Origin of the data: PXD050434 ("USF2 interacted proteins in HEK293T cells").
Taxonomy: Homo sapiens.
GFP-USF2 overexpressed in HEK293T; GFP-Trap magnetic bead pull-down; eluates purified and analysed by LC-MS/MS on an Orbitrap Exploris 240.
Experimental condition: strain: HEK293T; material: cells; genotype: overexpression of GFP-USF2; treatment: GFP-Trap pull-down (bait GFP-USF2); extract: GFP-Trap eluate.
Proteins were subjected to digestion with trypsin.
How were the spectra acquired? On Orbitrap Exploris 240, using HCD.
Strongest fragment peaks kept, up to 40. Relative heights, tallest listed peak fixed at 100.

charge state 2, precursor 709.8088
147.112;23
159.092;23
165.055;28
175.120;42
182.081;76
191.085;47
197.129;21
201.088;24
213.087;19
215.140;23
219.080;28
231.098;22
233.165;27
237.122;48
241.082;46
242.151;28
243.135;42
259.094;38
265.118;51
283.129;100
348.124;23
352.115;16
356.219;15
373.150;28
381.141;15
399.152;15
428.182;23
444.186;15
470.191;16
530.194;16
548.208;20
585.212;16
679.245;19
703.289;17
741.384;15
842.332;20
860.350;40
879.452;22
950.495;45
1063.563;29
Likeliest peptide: EESAADWALYTY, probability 0.90
Mods: none
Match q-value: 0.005
Cleavage: one end was not made by the enzyme
Peaks accounted for:
  159.09 imm. W
  182.08 y1
  231.10 a2
  241.08 b2-H2O
  259.09 b2
  265.12 y2-H2O
  283.13 y2
  373.15 int. ADW
  399.15 b4-H2O
  428.18 y3-H2O
  444.19 int. AADW
  470.19 b5-H2O
  585.21 b6-H2O
  842.33 b8-H2O
  860.35 b8